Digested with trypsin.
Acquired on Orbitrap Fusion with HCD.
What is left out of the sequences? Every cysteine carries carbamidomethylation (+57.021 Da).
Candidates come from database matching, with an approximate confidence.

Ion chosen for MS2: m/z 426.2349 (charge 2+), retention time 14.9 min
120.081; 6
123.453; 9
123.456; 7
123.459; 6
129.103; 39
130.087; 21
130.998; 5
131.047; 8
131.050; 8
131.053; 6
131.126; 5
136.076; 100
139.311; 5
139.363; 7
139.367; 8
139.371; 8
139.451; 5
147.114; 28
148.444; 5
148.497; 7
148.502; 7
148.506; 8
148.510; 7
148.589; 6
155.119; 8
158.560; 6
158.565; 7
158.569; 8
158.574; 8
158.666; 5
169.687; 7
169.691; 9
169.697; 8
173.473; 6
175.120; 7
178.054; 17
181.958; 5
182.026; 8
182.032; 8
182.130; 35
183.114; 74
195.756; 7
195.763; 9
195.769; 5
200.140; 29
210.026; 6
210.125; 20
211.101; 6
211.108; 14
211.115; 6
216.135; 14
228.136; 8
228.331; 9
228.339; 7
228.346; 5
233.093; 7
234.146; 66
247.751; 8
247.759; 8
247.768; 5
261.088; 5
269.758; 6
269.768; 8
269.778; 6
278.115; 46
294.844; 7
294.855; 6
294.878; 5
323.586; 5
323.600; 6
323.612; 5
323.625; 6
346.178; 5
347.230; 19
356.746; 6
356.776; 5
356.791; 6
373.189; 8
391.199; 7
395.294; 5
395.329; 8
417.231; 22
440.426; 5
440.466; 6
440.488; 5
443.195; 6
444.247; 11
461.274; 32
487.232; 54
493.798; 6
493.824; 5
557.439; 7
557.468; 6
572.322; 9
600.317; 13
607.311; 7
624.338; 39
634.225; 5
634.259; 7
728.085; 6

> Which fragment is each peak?
y1 +K at 147.114; y2 +S at 234.146; y3 +I at 347.230; y4 +N at 461.274; y5 +Y at 624.338; b2 +QV at 228.136; b3 +Y at 391.199; y1-18 at 129.103; y1-17 at 130.087; y2-18 at 216.135; y4-17 at 444.247; y5-17 at 607.311; b2-18 at 210.125; b2-17 at 211.108; b3-18 at 373.189; b4-18 at 487.232; b5-18 at 600.317; a2 at 200.140; prec-18^2 at 417.231; int. YN at 278.115; imm(Y) at 136.076

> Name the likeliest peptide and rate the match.
QVYNISK
Confidence: 99%

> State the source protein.
Translation initiation factor IF-2 (infB, Q1Q1G5, Kuenenia stuttgartiensis), residues 653 to 659.